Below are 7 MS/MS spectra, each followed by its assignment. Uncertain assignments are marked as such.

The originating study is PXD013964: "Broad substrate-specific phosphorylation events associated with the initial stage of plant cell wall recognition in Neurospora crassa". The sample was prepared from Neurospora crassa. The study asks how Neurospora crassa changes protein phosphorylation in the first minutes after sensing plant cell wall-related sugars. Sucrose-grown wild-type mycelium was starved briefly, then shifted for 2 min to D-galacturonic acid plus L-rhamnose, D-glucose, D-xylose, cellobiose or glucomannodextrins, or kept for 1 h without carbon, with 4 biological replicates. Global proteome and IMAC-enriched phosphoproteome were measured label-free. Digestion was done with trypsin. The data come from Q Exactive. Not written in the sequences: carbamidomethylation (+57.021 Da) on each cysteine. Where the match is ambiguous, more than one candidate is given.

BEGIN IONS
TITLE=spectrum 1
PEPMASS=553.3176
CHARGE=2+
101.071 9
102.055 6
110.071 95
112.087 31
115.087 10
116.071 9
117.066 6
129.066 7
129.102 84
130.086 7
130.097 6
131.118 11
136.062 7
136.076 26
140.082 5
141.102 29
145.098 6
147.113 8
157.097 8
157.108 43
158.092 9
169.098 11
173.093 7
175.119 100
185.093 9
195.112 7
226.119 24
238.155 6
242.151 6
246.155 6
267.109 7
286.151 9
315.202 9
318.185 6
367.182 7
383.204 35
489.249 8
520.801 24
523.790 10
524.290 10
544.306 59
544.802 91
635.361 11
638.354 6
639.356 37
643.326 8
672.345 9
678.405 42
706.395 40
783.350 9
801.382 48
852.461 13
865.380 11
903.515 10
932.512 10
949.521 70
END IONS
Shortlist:
- RPAAAPAAPQR, probability 0.99
Fragment ions:
- imm Q, 101.071
- imm R-NH3, 112.087
- int PA-CO, 141.102
- y(1)-H2O, 157.108
- y(1)-NH3, 158.092
- int PA, 169.098
- y(1), 175.119
- int PQ, 226.119
- y(2)-NH3, 286.151
- b(7)(2+), 318.185
- y(3)-NH3, 383.204
- prec-H2O(2+), 544.306
- prec-NH3(2+), 544.802
- b(7), 635.361
- y(6), 639.356
- a(8), 678.405
- b(8), 706.395
- y(9), 852.461
- y(10), 949.521

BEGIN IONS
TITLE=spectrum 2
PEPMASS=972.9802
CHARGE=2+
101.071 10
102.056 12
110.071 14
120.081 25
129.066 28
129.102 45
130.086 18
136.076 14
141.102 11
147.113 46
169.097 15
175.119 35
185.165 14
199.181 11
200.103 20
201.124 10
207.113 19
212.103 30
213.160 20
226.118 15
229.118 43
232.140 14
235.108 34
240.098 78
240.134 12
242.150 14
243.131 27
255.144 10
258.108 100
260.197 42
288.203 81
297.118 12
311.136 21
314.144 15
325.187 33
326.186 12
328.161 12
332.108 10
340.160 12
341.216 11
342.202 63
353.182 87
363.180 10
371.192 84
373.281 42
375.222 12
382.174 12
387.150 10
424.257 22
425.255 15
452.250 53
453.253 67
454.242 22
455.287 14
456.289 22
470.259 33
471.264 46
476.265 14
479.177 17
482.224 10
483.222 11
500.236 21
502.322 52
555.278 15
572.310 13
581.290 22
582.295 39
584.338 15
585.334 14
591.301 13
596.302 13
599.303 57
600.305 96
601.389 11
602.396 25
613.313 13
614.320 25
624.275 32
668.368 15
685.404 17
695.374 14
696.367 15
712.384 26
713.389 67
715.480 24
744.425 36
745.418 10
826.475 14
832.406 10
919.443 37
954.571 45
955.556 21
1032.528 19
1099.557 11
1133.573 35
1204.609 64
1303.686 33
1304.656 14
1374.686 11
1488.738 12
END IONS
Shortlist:
- EQAQNAVATLSNQNLMGR, probability 0.99
Fragment ions:
- imm Q, 101.071
- a(1), 102.056
- y(1), 175.119
- y(2), 232.140
- b(2)-H2O, 240.098
- b(2), 258.108
- b(3)-H2O, 311.136
- y(3), 363.180
- y(4), 476.265
- b(6)-H2O, 624.275
- y(7), 832.406
- y(8), 919.443
- y(9), 1032.528
- y(10), 1133.573
- y(11), 1204.609
- y(12), 1303.686

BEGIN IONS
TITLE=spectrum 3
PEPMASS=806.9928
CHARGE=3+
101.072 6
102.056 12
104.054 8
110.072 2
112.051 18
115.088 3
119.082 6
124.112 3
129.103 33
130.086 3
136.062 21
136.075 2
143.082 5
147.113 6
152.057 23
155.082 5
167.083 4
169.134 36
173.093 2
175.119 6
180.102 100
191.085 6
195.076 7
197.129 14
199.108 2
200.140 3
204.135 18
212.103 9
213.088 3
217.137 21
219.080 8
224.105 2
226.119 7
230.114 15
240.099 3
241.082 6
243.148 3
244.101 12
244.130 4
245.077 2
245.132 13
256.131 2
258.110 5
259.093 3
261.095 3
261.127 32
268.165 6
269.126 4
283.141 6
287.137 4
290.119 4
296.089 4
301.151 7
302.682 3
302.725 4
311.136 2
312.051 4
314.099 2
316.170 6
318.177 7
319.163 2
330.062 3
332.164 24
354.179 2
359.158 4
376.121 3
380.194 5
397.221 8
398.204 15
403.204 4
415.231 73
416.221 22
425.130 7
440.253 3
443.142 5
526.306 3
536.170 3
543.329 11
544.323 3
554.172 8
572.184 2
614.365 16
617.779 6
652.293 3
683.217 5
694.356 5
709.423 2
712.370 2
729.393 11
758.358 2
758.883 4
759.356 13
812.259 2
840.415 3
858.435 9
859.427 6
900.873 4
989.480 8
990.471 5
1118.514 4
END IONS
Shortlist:
- LM(ox)AATQEES(ph)DEEMEDAKPNGK, probability 0.75
- LM(ox)AAT(ph)QEESDEEMEDAKPNGK, probability 0.25
Same sequence; the site is what is uncertain.
Fragment ions for the leading candidate:
- imm Q, 101.072
- imm E, 102.056
- imm M, 104.054
- y(1)-H2O, 129.103
- y(1)-NH3, 130.086
- y(1), 147.113
- b(2)-CH4SO, 197.129
- y(2), 204.135
- int AAT-H2O, 226.119
- int AAT, 244.130
- b(2), 261.127
- b(3)-CH4SO, 268.165
- int PNG, 269.126
- int M(ox)AA, 290.119
- y(3)-NH3, 301.151
- y(3), 318.177
- b(3), 332.164
- int TQE, 359.158
- int MED, 376.121
- y(4)-H2O, 397.221
- y(4)-NH3, 398.204
- b(4), 403.204
- y(4), 415.231
- b(5)-CH4SO, 440.253
- y(5)-NH3, 526.306
- y(5), 543.329
- y(6), 614.365
- y(7)-NH3, 712.370
- y(7), 729.393
- y(8)-H2O, 840.415
- y(8), 858.435
- y(9), 989.480
- y(10), 1118.514

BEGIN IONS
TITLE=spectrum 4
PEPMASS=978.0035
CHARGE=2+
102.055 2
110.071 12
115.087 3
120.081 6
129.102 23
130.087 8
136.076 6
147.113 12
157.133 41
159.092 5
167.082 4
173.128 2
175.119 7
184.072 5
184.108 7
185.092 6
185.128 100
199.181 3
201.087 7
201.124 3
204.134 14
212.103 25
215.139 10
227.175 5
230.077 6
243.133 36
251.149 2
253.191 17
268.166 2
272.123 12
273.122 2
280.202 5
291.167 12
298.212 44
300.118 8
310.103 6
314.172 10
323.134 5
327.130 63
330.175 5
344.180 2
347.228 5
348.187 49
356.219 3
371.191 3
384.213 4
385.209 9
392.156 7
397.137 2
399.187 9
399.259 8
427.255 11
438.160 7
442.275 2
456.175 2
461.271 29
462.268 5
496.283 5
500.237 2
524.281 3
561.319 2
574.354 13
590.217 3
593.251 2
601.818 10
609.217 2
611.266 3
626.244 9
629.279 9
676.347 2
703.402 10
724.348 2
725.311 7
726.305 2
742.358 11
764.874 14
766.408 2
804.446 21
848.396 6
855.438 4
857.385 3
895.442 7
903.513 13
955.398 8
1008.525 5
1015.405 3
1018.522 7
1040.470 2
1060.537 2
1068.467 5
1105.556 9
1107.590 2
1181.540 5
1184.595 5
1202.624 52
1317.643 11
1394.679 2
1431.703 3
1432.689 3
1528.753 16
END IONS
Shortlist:
- ALTTHLEELVGDDVDTVK, probability 0.99
Fragment ions:
- imm E, 102.055
- imm H, 110.071
- y(1)-H2O, 129.102
- y(1)-NH3, 130.087
- y(1), 147.113
- a(2), 157.133
- b(2), 185.128
- b(3)-H2O, 268.166
- int VGD, 272.123
- y(3), 347.228
- int LVGD, 385.209
- a(5), 496.283
- b(5), 524.281
- y(5), 561.319
- y(6), 676.347
- b(7), 766.408
- y(8), 848.396
- b(8), 895.442
- b(9), 1008.525
- y(10), 1060.537
- b(10), 1107.590
- b(13), 1394.679
- y(13), 1431.703

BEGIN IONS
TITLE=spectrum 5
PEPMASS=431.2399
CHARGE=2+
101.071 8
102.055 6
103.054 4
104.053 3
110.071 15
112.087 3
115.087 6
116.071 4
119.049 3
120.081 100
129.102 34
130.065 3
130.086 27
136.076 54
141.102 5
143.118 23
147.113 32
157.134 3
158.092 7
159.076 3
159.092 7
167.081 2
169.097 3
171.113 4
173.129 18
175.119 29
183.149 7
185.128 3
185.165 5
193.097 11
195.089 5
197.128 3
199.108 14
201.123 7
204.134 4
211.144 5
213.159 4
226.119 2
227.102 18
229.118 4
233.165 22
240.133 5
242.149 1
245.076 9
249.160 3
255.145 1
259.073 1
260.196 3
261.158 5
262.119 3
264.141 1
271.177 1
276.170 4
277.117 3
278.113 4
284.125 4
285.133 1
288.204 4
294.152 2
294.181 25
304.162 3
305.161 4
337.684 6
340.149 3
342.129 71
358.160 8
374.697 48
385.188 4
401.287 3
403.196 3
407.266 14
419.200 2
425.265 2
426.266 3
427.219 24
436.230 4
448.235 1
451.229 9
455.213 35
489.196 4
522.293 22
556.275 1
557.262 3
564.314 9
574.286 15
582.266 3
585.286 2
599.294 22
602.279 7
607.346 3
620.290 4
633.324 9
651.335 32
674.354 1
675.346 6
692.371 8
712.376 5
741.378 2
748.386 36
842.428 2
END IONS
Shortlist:
- LPEDLFK, probability 0.99
Fragment ions:
- imm E, 102.055
- imm F, 120.081
- y(1)-H2O, 129.102
- y(1)-NH3, 130.086
- y(1), 147.113
- a(2), 183.149
- b(2), 211.144
- y(2)-H2O, 276.170
- y(2), 294.181
- int EDL-H2O, 340.149
- int PED, 342.129
- int EDL, 358.160
- y(6)(2+), 374.697
- y(3), 407.266
- a(4), 427.219
- b(4), 455.213
- y(4), 522.293
- int PEDLF, 602.279
- y(5)-H2O, 633.324
- y(5), 651.335
- y(6), 748.386

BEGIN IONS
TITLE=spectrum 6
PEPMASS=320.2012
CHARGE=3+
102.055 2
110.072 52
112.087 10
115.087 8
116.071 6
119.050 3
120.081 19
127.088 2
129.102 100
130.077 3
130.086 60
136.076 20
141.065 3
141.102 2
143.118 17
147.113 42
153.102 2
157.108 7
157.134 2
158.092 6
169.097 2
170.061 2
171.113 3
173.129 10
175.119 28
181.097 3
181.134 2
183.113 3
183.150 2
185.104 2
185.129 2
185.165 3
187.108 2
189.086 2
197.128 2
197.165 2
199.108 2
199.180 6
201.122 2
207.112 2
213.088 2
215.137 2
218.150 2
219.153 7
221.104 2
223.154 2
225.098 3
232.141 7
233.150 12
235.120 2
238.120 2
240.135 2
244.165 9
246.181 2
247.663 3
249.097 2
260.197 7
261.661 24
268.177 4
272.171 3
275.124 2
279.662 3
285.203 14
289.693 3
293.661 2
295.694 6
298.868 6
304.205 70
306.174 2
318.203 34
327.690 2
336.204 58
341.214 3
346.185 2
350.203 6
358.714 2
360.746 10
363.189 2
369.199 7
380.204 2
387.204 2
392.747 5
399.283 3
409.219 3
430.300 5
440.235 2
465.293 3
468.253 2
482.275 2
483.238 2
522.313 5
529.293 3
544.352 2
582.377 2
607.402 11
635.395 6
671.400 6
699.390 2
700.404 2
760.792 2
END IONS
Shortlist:
- RKPM(ox)GLIK, probability 0.98
Fragment ions:
- imm R-NH3, 112.087
- y(1)-H2O, 129.102
- y(1)-NH3, 130.086
- y(1), 147.113
- y(2), 260.197
- b(2)-NH3, 268.177
- b(2), 285.203
- b(5)(2+), 293.661
- prec-CH4SO(3+), 298.868
- b(6)(2+), 350.203
- y(4), 430.300
- b(4)-CH4SO, 465.293
- b(5)-CH4SO, 522.313
- b(4), 529.293
- b(6)-CH4SO, 635.395
- a(6), 671.400
- b(6), 699.390

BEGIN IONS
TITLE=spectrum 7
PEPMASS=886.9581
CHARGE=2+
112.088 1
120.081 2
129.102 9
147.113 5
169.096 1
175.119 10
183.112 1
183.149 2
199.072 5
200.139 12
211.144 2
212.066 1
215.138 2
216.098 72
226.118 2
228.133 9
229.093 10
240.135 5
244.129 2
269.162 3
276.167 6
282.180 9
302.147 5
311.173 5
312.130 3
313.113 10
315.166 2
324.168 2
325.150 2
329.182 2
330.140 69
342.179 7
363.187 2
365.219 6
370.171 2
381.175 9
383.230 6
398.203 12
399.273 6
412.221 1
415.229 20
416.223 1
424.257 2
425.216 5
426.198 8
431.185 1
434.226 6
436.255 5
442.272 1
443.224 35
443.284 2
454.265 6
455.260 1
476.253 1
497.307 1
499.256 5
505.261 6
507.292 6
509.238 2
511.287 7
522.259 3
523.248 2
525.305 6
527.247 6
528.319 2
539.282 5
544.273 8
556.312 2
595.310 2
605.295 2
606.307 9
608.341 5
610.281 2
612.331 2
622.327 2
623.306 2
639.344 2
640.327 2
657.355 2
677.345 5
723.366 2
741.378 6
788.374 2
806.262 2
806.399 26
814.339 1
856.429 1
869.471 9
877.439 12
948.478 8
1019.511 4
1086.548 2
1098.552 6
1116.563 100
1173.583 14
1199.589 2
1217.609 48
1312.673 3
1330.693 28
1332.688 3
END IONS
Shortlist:
- TNNIITPAAAPVSSSSSR, probability 0.99
Fragment ions:
- imm R-NH3, 112.088
- int PA, 169.096
- y(1), 175.119
- b(2)-NH3, 199.072
- int NI-CO, 200.139
- int IT, 215.138
- b(2), 216.098
- int NI, 228.133
- int NN, 229.093
- int PAA, 240.135
- a(3), 302.147
- int PAAA, 311.173
- b(3)-H2O, 312.130
- b(3)-NH3, 313.113
- b(3), 330.140
- int NNI, 342.179
- int ITPA, 383.230
- a(4), 415.229
- b(4)-H2O, 425.216
- b(4)-NH3, 426.198
- b(4), 443.224
- int NNII, 455.260
- int PAAAPV, 507.292
- y(5), 523.248
- b(5)-NH3, 539.282
- b(5), 556.312
- y(6), 610.281
- b(6)-H2O, 639.344
- b(6)-NH3, 640.327
- b(6), 657.355
- y(8), 806.399
- y(9), 877.439
- y(10), 948.478
- y(11), 1019.511
- y(12)-H2O, 1098.552
- y(12), 1116.563
- y(13)-H2O, 1199.589
- y(13), 1217.609
- y(14)-H2O, 1312.673
- y(14), 1330.693